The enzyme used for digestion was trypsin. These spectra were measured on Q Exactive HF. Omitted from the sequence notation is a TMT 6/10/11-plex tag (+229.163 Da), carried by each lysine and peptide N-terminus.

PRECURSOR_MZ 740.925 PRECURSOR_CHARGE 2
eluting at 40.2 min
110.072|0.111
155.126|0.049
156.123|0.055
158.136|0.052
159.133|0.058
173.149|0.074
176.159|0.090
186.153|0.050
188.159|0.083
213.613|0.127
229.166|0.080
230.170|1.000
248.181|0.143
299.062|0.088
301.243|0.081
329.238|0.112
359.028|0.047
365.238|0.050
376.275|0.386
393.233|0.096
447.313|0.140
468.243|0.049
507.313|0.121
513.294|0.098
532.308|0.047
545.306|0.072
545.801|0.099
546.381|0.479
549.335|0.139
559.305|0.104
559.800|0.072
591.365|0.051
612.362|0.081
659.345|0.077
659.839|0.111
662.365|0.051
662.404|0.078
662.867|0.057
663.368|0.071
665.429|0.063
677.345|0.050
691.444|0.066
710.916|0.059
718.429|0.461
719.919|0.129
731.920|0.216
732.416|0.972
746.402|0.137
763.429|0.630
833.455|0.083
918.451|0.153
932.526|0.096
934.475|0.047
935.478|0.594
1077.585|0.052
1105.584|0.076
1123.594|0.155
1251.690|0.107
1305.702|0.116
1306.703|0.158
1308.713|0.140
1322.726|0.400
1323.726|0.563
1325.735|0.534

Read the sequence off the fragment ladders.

Precursor record: m/z 740.925 | charge 2+ | neutral mass 1479.835 Da.

y series | from C-terminus | start H2O + H+ (19.018):
y1 376.275: +357.257 = K(+229.16)
y2 447.313: +71.038 = A
y3 546.381: +99.068 = V
y5 718.429: +172.048 = maybe D + G; order not shown
y6 833.455: +115.026 = D
y7 932.526: +99.071 = V
From the last y ion up to MH+: 548.32 = maybe R + Y, after taking off the terminal +229.16; order not shown

b series, read from the N-terminus, beginning at a proton (1.007):
b1 393.233: +392.226 = Y with the terminal +229.16
b2 549.335: +156.102 = R
b4 763.429: +214.094 = maybe D + V; order not shown
b6 935.478: +172.049 = maybe D + G; order not shown
b8 1105.584: +170.106 = maybe A + V, or G + L/I; order not shown
Step from the final b ion to the whole peptide (MH+ - H2O): 357.25 = K(+229.16)

Putting the steps together: YRVD<172.049>VAK. This is not a full sequence.

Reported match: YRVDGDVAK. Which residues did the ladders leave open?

GD accounts for the 172.049 gap (calc. 172.048).
The whole peptide comes to 1479.845 Da, against 1479.835 measured.

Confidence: 99%
Annotation:
m/z 376.28: y(1)
m/z 447.31: y(2)
m/z 546.38: y(3)
m/z 718.43: y(5)
m/z 833.46: y(6)
m/z 932.53: y(7)
m/z 393.23: b(1)
m/z 549.34: b(2)
m/z 763.43: b(4)
m/z 935.48: b(6)
m/z 468.24: b(6)^2+
m/z 1105.58: b(8)
m/z 532.31: b(2)-17
m/z 746.40: b(4)-17
m/z 918.45: b(6)-17
m/z 365.24: a(1)
m/z 1077.59: a(8)
m/z 731.92: precursor-18^2+
m/z 732.42: precursor-17^2+
m/z 230.17: cleaved tag